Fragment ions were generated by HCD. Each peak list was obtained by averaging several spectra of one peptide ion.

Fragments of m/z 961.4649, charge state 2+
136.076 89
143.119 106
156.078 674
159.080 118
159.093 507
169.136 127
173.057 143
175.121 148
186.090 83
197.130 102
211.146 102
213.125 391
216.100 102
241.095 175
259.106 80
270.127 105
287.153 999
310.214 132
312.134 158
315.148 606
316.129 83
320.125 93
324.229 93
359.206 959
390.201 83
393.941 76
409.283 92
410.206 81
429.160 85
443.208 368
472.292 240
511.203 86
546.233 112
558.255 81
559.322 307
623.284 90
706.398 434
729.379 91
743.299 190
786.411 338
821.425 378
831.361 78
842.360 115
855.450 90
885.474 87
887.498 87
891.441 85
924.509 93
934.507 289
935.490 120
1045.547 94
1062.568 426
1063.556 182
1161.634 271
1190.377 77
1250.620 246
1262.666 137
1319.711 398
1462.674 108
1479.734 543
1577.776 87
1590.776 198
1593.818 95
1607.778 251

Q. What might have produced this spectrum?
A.
- (+57.02)-AWQCGT(+57.02)VQLDFSLPSR (0.99)

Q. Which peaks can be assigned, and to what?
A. 175.121 is y1, 359.206 is y3, 472.292 is y4, 559.322 is y5, 706.398 is y6, 821.425 is y7, 934.507 is y8, 1062.568 is y9, 1161.634 is y10, 1319.711 is y11, 1479.734 is y13, 1607.778 is y14, 315.148 is b2, 443.208 is b3, 1045.547 is y9-NH3, 1590.776 is y14-NH3, 743.299 is b6-H2O, 842.360 is b7-H2O, 287.153 is a2, 211.146 is internal LP, 216.100 is internal GT(+57.02), 159.093 is imm(W), 1063.556 is y9 13C